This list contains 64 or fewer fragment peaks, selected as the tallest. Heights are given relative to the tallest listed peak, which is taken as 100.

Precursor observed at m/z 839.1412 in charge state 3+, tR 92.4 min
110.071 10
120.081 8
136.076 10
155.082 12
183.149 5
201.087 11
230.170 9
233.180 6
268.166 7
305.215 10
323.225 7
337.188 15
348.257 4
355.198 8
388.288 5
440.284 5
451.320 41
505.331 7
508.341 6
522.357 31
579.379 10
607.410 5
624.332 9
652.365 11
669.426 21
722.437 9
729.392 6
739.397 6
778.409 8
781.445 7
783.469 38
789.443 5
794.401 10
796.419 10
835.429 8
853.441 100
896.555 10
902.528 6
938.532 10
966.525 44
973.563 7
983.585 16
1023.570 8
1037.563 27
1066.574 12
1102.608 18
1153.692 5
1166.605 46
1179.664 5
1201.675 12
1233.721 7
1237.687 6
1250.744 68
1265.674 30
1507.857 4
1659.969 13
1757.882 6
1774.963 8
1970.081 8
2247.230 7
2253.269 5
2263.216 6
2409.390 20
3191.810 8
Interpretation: [TMTpro]-SLM[Oxidation]SGGLAEVPGLSINFAK[TMTpro] [very high, 99%]
Mods: a TMTpro tag on the N-terminus, oxidation on M3 and a TMTpro tag on K19
Elemental formula: C100[13C]14H189N23[15N]4O33S
Calculated mass: 2514.4013 Da
Matched intensity: 73%
Cleavages seen: 16 of 18
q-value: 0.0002
Organism: Rattus norvegicus
Observed mass: 2514.402 Da
Order not shown by the fragments: S1-L2, G12-L13
Peaks accounted for: imm F (120.081) | int. PG (155.082) | int. AE (201.087) | int. PGL (268.166) | whole tag (305.215) | int. PGLS (355.198) | y1 (451.320) | b2 (505.331) | y2 (522.357) | b3 (652.365) | y3 (669.426) | b4 (739.397) | b5-H2O (778.409) | y4 (783.469) | b6-CH4SO (789.443) | b5 (796.419) | b6-H2O (835.429) | b6 (853.441) | y5 (896.555) | b7-CH4SO (902.528) | a7 (938.532) | b7 (966.525) | b8-CH4SO (973.563) | y6 (983.585) | b8 (1037.563) | b9-CH4SO (1102.608) | y8 (1153.692) | b9 (1166.605) | b10-CH4SO (1201.675) | y9-NH3 (1233.721) | a10 (1237.687) | y9 (1250.744) | b10 (1265.674)

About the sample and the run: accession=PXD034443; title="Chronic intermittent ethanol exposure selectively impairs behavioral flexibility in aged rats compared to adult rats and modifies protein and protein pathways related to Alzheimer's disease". Sample from Rattus norvegicus. Conditions of this sample: material: hippocampus; time: aged (70 weeks old at start); tmt mix: ethanol gavage and water gavage rats; fraction: 14. The digestion used trypsin. Data were collected on Q Exactive HF.